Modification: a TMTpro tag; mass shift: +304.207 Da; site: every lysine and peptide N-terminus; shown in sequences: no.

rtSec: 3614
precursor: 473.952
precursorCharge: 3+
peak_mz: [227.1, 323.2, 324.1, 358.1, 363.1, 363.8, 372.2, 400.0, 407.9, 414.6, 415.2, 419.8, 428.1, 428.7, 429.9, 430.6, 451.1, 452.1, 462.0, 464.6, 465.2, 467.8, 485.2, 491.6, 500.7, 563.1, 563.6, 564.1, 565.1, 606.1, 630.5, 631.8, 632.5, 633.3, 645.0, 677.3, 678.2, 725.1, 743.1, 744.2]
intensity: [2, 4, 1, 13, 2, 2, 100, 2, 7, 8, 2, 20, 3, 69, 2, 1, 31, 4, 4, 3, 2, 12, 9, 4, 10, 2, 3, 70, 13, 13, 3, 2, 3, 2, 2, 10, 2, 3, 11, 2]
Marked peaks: y1 +K 451.1, y2 +I 564.1, y3 +I 677.3, y4++ +H 407.9, y6++ +AD 500.7, b3 +DAD 606.1, b4 +H 743.1, b4++ 372.2, b5++ +I 428.7, b6++ +I 485.2, y6-H2O++ 491.6, b4-H2O 725.1, b4-H2O++ 363.1, b5-H2O++ or b1 419.8, precursor-H2O+++ 467.8, y1 isotope 452.1, y2 isotope 565.1, y3 isotope 678.2, b4 isotope 744.2
Proposed peptides:
  DADHIIK 0.99
Bonds covered: 5 of 6 | Residues the ladder does not order: A2-D3

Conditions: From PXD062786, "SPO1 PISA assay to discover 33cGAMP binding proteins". The sample was sourced from Bacillus phage SPO1. Conditions of this sample: material: phage-infected cell lysate; extract: soluble protein after heat treatment (PISA); multiplexed conditions: buffer control, 3′3′-cGAMP 200 µM, 3′3′-cGG 200 µM; heat gradient 48–58 °C. Digestion protease: trypsin. Fragmentation by CID; spectra measured on Orbitrap Eclipse. Fragment masses are of low resolution, good to about 0.5 m/z.